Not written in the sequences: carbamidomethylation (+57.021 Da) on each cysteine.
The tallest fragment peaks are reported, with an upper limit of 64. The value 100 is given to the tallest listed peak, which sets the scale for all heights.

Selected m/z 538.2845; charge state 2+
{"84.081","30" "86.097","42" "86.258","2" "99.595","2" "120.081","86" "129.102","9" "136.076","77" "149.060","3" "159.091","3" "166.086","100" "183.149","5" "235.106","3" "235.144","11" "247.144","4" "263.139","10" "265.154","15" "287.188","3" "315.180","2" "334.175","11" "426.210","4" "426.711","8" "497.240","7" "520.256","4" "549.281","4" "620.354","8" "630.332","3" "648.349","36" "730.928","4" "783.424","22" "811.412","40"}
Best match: KWSFVYVF (prob. 99%)
Chemical formula: C57H74N10O11 | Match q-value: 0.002
Peak assignments: 84.081 = imm. K-NH3, 120.081 = imm. F, 136.076 = imm. Y, 159.091 = imm. W, 166.086 = y1, 235.106 = int. SF, 235.144 = int. VY-CO, 247.144 = y2-H2O, 263.139 = int. VY, 265.154 = y2, 287.188 = a2, 315.180 = b2, 334.175 = int. SFV, 497.240 = int. SFVY, 520.256 = int. WSFV, 549.281 = b4, 620.354 = a5, 630.332 = b5-H2O, 648.349 = b5, 811.412 = b6

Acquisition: Organism of origin: Mus musculus. Conditions of this sample: material: macrophages; treatment: interleukin-4; extract: K-ε-GG ubiquitin remnant peptide enrichment. Digest: trypsin. Spectra were acquired by HCD fragmentation; the instrument was Q Exactive.